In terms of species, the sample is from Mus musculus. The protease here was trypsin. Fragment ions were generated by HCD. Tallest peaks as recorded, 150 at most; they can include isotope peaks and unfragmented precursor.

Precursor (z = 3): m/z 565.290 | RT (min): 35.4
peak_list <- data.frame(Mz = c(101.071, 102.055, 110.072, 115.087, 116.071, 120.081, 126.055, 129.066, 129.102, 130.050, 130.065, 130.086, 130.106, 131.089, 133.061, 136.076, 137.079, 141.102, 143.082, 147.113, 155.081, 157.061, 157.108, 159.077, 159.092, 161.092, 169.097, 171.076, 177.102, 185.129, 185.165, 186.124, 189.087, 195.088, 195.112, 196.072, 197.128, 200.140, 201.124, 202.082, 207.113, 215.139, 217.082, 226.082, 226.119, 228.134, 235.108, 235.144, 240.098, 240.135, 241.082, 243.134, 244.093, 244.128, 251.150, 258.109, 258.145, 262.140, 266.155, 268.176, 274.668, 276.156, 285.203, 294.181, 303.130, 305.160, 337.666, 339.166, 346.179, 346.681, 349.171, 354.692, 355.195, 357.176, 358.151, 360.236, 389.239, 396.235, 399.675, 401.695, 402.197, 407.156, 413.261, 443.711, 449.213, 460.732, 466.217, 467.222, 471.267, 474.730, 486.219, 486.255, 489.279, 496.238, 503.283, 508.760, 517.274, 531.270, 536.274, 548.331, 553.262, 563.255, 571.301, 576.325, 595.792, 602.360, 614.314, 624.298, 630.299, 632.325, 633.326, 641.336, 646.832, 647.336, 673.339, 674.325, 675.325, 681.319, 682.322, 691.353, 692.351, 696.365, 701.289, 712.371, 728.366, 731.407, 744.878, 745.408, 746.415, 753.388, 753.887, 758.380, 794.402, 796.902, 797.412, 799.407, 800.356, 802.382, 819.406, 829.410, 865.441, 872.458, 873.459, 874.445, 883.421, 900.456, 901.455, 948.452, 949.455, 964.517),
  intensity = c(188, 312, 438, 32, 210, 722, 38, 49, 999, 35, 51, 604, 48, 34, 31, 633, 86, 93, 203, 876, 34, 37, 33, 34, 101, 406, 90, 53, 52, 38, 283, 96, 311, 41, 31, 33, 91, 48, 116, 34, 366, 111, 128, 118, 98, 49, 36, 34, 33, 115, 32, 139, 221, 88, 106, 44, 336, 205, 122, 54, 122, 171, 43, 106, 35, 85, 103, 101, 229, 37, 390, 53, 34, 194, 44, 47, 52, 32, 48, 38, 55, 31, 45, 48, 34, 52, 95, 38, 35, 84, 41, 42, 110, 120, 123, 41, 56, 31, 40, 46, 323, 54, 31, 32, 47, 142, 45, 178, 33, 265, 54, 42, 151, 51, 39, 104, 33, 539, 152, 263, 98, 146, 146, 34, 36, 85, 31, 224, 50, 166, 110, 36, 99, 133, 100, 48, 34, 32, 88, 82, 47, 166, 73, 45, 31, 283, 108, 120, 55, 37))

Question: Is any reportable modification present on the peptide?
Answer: No, none to report.

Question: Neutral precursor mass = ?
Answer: First m/z − 1.00728, then × 3: 1692.848 Da.

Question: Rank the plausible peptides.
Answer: TSNVAREAALGAGFSDK 99%

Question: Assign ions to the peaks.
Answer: 102.055 (immonium E); 120.081 (immonium F); 129.102 (y1-H2O); 130.086 (y1-NH3); 131.089 (y1-NH3+i); 147.113 (y1); 161.092 (a2); 171.076 (b2-H2O); 189.087 (b2); 244.128 (y2-H2O); 262.140 (y2); 303.130 (b3); 349.171 (y3); 402.197 (b4); 407.156 (GFSD internal); 496.238 (y4); 553.262 (y5); 571.301 (b12^2); 624.298 (y6); 646.832 (y13^2); 647.336 (y13^2+i); 681.319 (y7); 682.322 (y7+i); 696.365 (y14^2); 744.878 (y15-NH3^2); 753.388 (y15^2); 753.887 (y15^2+i); 758.380 (b7); 794.402 (y8); 796.902 (y16^2); 829.410 (b8); 865.441 (y9); 872.458 (a9); 873.459 (a9+i); 883.421 (b9-NH3); 900.456 (b9); 901.455 (b9+i)

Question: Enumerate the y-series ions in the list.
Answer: y1, y2, y3, y4, y5, y6, y7, y8, y9, y13, y14, y15 and y16.

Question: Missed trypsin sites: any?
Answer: The enzyme failed to cut after R6, giving a count of 1.

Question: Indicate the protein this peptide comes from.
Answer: Trifunctional enzyme subunit beta, mitochondrial (Hadhb, Q99JY0), residues 113 to 129.

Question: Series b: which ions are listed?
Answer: b2, b3, b4, b7, b8, b9 and b12.